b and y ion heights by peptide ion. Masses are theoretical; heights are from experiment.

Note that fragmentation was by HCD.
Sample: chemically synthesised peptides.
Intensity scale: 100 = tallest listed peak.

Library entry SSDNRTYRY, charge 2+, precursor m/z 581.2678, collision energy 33
175.0713=7% <b2>
182.0812=5% <y1>
290.0983=2% <b3>
338.1823=4% <y2>
379.7008=1% <y5^2>
404.1412=1% <b4>
436.7223=100% <y6^2>
490.7309=23% <b8^2>
494.2358=6% <y7^2>
501.2456=6% <y3>
537.7518=2% <y8^2>
560.2423=7% <b5>
602.2933=12% <y4>
661.2900=4% <b6>
824.3533=7% <b7>

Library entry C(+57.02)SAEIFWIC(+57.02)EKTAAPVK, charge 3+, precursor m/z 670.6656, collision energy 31
147.1128=59% <y1>
248.0699=28% <b2>
319.1071=26% <b3>
343.2340=41% <y3>
414.2711=8% <y4>
448.1497=21% <b4>
502.2657=10% <y9^2>
558.8077=24% <y10^2>
586.3559=9% <y6>
651.8474=44% <y11^2>
725.3816=100% <y12^2>
781.9236=32% <y13^2>
843.4935=20% <y8>
846.4449=29% <y14^2>
881.9634=42% <y15^2>
925.4795=22% <y16^2>
1003.5241=67% <y9>
1116.6082=35% <y10>
1302.6875=16% <y11>

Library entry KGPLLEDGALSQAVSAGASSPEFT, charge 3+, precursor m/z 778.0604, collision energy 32
120.0655=46% <y1>
186.1237=3% <b2>
267.1339=74% <y2>
396.2605=7% <b4>
441.2400=10% <b9^2>
493.2293=94% <y4>
497.7820=26% <b10^2>
509.3446=15% <b5>
541.2980=32% <b11^2>
580.2613=15% <y5>
605.3273=31% <b12^2>
638.3872=9% <b6>
640.8459=100% <b13^2>
690.3801=13% <b14^2>
733.8961=11% <b15^2>
753.4141=12% <b7>
797.9254=12% <b17^2>
810.4356=12% <b8>
881.4727=80% <b9>
994.5568=64% <b10>
1081.5887=17% <b11>
1209.6473=9% <b12>
1280.6844=15% <b13>
1379.7529=9% <b14>

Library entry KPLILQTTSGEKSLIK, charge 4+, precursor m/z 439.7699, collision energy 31
147.1128=35% <y1>
187.1441=1% <y3^2>
226.1550=13% <b2>
260.1969=10% <y2>
283.2072=1% <b5^2>
294.7076=1% <y5^2>
339.2391=32% <b3>
373.2809=1% <y3>
387.7396=5% <y7^2>
431.2556=23% <y8^2>
452.3231=100% <b4>
460.3130=9% <y4>
473.2802=2% <y13^3>
481.7795=18% <y9^2>
532.3033=25% <y10^2>
537.3223=2% <b15^3>
543.3258=1% <y15^3>
565.4072=26% <b5>
588.4079=6% <y5>
596.3326=7% <y11^2>
652.8746=1% <y12^2>
693.4658=3% <b6>
717.4505=2% <y6>
774.4720=11% <y7>
861.5040=15% <y8>
962.5517=6% <y9>
1063.5994=2% <y10>